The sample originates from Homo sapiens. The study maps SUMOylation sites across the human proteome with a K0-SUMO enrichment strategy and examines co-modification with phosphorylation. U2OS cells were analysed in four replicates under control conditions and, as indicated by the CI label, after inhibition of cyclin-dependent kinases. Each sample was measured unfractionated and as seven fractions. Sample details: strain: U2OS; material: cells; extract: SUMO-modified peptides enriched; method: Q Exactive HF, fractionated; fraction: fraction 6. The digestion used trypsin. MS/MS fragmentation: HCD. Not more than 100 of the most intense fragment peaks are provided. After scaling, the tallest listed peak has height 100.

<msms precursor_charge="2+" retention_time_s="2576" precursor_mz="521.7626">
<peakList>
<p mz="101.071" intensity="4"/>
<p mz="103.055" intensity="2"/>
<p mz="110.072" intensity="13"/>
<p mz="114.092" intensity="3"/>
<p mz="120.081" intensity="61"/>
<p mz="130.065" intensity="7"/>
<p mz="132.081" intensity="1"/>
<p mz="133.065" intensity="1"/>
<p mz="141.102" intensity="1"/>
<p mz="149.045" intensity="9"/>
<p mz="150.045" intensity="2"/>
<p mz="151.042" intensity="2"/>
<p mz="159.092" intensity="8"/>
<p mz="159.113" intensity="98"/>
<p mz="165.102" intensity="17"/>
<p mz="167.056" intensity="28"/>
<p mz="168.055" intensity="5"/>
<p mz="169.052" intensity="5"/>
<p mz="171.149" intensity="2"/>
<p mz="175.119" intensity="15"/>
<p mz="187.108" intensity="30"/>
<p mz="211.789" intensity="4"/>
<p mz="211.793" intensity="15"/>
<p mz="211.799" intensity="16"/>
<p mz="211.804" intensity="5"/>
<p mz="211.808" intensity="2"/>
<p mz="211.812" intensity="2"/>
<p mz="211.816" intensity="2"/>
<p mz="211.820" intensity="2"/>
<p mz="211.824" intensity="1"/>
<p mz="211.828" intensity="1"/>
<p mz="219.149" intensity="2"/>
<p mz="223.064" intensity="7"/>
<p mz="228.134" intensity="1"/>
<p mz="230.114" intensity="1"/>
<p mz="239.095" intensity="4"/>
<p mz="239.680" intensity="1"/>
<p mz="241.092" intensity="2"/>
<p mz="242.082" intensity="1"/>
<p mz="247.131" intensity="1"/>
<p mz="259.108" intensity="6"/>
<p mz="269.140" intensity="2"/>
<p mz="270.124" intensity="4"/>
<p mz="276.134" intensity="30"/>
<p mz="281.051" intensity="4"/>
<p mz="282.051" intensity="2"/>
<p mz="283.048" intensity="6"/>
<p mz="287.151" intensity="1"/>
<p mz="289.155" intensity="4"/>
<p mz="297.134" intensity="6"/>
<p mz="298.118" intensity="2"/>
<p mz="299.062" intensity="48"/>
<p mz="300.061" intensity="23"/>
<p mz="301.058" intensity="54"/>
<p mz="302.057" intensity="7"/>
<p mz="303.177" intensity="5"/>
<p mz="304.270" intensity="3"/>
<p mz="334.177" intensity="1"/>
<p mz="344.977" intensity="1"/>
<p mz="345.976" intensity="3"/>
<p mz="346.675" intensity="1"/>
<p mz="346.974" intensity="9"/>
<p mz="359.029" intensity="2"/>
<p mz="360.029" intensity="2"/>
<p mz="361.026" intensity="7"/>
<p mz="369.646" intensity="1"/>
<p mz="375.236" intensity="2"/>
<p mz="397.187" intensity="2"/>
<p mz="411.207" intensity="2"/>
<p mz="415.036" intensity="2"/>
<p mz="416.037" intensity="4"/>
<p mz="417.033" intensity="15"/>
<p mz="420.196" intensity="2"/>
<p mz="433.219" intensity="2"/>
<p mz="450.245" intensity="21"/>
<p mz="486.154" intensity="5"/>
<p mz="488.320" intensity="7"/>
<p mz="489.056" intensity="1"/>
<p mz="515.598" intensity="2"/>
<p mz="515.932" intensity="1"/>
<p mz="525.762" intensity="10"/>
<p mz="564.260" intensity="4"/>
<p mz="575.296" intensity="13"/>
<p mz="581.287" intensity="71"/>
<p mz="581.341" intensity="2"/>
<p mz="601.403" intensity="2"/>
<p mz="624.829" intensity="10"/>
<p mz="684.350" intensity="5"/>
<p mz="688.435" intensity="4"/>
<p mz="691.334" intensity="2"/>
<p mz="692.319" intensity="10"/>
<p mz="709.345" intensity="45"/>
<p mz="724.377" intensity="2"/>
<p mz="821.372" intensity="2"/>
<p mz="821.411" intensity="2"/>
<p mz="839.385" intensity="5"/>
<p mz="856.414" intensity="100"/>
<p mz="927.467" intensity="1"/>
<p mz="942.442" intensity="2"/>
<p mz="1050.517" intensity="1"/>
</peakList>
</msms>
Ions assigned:
* 175.12 = y1
* 303.18 = y2
* 450.25 = y3
* 581.29 = y4
* 709.35 = y5
* 856.41 = y6
* 187.11 = b2
* 334.18 = b3
* 433.22 = y3-17
* 564.26 = y4-17
* 692.32 = y5-17
* 839.39 = y6-17
* 420.20 = y6-17^2+
* 159.11 = a2
* 276.13 = FQ internal
* 101.07 = Q immonium
* 120.08 = F immonium
Best candidate: SVFQMFQR, very high
Monoisotopic mass: 1041.5066 Da; Matched intensity: 52%; Organism: Homo sapiens; Order taken from the database: S1-V2